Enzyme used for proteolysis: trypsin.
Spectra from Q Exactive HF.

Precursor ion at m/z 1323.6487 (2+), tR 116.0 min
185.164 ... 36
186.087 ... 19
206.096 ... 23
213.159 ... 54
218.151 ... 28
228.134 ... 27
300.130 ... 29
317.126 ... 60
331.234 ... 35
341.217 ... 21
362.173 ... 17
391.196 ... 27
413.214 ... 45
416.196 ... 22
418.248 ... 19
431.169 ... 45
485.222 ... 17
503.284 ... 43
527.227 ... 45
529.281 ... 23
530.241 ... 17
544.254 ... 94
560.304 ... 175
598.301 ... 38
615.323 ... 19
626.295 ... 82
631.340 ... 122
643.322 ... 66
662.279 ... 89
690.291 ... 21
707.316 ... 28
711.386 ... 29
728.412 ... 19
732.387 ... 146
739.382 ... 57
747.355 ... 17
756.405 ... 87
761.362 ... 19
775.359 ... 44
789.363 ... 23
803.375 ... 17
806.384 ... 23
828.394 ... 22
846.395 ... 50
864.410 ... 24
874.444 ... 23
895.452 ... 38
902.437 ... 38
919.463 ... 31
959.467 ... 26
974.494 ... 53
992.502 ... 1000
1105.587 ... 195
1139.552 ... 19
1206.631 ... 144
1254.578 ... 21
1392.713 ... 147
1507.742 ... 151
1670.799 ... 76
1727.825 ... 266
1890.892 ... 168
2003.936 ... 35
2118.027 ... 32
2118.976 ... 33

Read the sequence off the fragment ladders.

The neutral mass is 2645.283 Da for the 2+ precursor at m/z 1323.6487.

y series | from C-terminus | start H2O + H+ (19.018):
y2 218.151: +199.133 = a gap consistent with A + K
y3 331.234: +113.083 = L/I
y5 503.284: +172.050 = a gap consistent with D + G
y6 560.304: +57.020 = G
y7 631.340: +71.036 = A
y8 732.387: +101.047 = T
y9 895.452: +163.065 = Y
y10 992.502: +97.050 = P
y11 1105.587: +113.085 = L/I
y12 1206.631: +101.044 = T
y13 1392.713: +186.082 = W
y14 1507.742: +115.029 = D
y15 1670.799: +163.057 = Y
y16 1727.825: +57.026 = G
y17 1890.892: +163.067 = Y
y19 2118.027: +227.135 = a gap consistent with A + R, or L/I + N, or Q + V
Last y ion to whole peptide (MH+): 528.26 = an unassigned stretch

b ions read from the N-terminal end; the starting point is a proton (1.007):
b2 213.159: +212.152 = a gap consistent with L/I + V
b? 529.281: +316.122 = a gap consistent with C(+57.02) + R
b? 643.322: +114.041 = N
b? 756.405: +113.083 = L/I
b? 919.463: +163.058 = Y
b? 1139.552: +220.089 = a gap consistent with G + Y
b? 1254.578: +115.026 = D

That gives (212.152 Da)(316.122 Da)NLYGYDWTLPYTAG(172.050 Da)L(199.133 Da); these steps do not settle the rest. L = Leu or Ile.

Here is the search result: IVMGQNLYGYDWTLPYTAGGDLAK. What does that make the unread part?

212.152 = IV (calculated 212.152)
316.122 = MGQ (calculated 316.121)
172.050 = GD (calculated 172.048)
199.133 = AK (calculated 199.132)
Whole peptide: calculated 2645.284 Da, measured 2645.283.

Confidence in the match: very high, 99%
Ions assigned: 185.164 a2, 186.087 GQ internal, 213.159 b2, 218.151 y2, 228.134 NL internal, 300.130 GQN internal, 317.126 MGQ internal, 331.234 y3, 362.173 PYT internal, 391.196 NLY internal, 413.214 GQNL internal, 416.196 VMGQ internal, 431.169 MGQN internal, 503.284 y5, 529.281 b5, 560.304 y6, 615.323 a6, 626.295 b6-17, 631.340 y7, 643.322 b6, 728.412 a7, 732.387 y8, 739.382 b7-17, 756.405 b7, 864.410 y16^2, 895.452 y9, 902.437 b8-17, 919.463 b8, 959.467 b9-17, 974.494 y10-18, 992.502 y10, 1105.587 y11, 1139.552 b10, 1206.631 y12, 1254.578 b11, 1392.713 y13, 1507.742 y14, 1670.799 y15, 1727.825 y16, 1890.892 y17, 2118.027 y19